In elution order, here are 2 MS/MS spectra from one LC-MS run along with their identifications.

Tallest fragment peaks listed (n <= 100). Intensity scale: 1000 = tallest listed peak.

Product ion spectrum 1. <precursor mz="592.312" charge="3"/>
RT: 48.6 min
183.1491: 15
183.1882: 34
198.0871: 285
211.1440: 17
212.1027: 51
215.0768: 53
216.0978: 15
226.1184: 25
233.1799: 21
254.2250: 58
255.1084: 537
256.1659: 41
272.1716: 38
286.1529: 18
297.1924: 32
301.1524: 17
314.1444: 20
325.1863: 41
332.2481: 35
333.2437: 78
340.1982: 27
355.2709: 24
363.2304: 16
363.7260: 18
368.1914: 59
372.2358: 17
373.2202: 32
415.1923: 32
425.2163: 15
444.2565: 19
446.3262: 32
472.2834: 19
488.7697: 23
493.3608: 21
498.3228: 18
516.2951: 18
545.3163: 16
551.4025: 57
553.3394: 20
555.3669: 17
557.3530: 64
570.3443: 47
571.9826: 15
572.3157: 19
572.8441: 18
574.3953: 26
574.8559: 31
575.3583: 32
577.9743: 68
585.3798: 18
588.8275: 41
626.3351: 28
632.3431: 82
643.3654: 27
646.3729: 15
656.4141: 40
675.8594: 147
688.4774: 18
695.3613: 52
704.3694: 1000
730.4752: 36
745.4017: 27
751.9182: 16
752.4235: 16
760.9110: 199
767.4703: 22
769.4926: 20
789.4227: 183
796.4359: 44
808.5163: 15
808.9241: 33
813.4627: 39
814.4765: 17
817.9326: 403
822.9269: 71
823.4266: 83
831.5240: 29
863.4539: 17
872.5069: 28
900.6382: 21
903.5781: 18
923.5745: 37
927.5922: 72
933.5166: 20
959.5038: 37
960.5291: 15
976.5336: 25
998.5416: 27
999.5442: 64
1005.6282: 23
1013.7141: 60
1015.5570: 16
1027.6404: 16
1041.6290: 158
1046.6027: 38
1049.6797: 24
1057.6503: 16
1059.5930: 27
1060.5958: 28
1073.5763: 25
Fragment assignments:
- y2 +PR, 272.1716
- y6, 643.3654
- y8 +GL, 813.4627
- y9 +Y, 976.5336
- y9(2+), 488.7697
- y10(2+) +L, 545.3163
- y11(2+) +S, 588.8275
- y12(2+) +S, 632.3431
- y13(2+) +S, 675.8594
- y14(2+) +G, 704.3694
- y15(2+) +L, 760.9110
- y16(2+) +G, 789.4227
- y17(2+) +G, 817.9326
- b2 +[Carbamyl]-PG, 198.0871
- b3 +G, 255.1084
- b4 +L, 368.1914
- b5 +G, 425.2163
- y6-NH3, 626.3351
- y8-NH3, 796.4359
- y9-NH3, 959.5038
- y14-H2O(2+), 695.3613
- y17-H2O(2+), 808.9241
- a4, 340.1982
- int(GAS), 216.0978
Call: [Carbamyl]-PGGLGSSSLYGLGASRPR
Certainty: very high
Other possibilities: none
Monoisotopic mass: 1773.9122 Da; Order not fixed by the main ion series: G11-L12, G13-R16, P17-R18

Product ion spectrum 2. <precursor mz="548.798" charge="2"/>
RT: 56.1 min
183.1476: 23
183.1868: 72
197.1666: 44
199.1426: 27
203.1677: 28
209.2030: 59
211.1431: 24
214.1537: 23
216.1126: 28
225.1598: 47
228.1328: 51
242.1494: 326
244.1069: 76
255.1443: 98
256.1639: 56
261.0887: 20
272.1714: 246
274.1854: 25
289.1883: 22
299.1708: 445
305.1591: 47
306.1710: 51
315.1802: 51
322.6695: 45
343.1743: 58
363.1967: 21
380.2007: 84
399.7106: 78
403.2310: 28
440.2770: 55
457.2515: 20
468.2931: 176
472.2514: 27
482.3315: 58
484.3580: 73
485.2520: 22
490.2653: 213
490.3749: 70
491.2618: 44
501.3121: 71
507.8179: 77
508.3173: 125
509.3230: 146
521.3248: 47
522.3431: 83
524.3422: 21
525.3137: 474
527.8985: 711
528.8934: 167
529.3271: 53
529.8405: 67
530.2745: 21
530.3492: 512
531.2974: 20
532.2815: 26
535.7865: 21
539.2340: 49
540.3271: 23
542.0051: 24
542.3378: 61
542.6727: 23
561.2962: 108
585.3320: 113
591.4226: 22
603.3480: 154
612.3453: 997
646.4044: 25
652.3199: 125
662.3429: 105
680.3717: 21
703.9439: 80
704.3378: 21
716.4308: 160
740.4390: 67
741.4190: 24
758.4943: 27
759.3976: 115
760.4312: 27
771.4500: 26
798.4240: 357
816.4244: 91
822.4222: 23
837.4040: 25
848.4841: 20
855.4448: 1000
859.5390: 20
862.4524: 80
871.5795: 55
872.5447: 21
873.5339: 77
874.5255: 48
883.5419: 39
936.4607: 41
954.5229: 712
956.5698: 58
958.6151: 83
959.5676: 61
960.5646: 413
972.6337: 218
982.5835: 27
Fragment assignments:
- y2 +PR, 272.1714
- y4 +PV, 468.2931
- y5 +G, 525.3137
- y6 +S, 612.3453
- y7 +W, 798.4240
- y8 +G, 855.4448
- y9 +V, 954.5229
- b2 +[Carbamyl]-VV, 242.1494
- b3 +G, 299.1708
- b4 +W, 485.2520
- y2-NH3, 255.1443
- a2, 214.1537
- a4, 457.2515
- int(GW-CO), 216.1126
- int(GW), 244.1069
- int(VGW), 343.1743
Call: [Carbamyl]-VVGWSGPVPR
Certainty: very high
Other possibilities: none
Monoisotopic mass: 1095.5825 Da; Order not fixed by the main ion series: P7-V8, P9-R10

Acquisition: Organism(s): Homo sapiens. Proteolysis was carried out with trypsin. Fragmentation was carried out by HCD.